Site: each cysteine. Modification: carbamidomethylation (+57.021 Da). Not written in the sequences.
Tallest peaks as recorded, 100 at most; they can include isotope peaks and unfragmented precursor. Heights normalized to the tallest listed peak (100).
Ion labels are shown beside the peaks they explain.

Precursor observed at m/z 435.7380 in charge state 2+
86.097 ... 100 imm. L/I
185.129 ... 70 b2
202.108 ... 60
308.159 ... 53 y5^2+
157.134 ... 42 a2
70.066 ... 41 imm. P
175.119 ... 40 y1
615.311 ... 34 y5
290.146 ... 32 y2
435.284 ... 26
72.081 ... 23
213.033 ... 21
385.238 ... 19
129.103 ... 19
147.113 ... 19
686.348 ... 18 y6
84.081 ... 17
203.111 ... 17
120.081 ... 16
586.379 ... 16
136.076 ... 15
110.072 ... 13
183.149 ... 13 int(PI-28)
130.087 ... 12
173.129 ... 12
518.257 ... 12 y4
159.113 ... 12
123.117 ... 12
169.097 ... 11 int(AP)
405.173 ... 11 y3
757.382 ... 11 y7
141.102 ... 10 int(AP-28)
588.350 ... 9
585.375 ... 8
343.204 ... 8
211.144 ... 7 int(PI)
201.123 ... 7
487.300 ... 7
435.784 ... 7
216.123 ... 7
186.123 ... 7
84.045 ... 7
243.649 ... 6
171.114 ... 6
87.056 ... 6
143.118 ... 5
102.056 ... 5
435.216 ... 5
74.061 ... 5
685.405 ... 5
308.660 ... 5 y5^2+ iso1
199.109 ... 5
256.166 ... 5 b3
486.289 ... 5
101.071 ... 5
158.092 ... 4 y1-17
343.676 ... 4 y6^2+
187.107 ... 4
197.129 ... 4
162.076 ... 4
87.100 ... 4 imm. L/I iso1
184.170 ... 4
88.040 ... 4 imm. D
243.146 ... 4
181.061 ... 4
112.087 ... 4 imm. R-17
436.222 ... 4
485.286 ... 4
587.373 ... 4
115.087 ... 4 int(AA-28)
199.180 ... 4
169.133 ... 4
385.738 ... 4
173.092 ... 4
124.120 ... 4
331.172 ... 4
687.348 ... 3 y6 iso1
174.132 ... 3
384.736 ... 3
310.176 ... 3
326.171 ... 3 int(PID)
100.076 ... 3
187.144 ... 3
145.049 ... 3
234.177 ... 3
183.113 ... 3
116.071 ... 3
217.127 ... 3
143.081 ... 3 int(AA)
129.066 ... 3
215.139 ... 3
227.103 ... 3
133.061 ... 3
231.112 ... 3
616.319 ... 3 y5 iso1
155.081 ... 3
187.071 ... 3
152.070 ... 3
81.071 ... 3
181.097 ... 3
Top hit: LAAPIDDR
Est. probability: 0.99
Modified residues: none | Intensity explained: 49% | Protein: Non-specific lipid-transfer protein-like 2 (daf-22, G5EDP2) | Peptide ends: one end was not made by the enzyme

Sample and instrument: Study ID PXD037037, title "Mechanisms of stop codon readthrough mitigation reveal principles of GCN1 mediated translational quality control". The study's record names Caenorhabditis elegans and Homo sapiens. The digesting enzyme was trypsin. MS instrument: Q Exactive HF | fragmentation: HCD.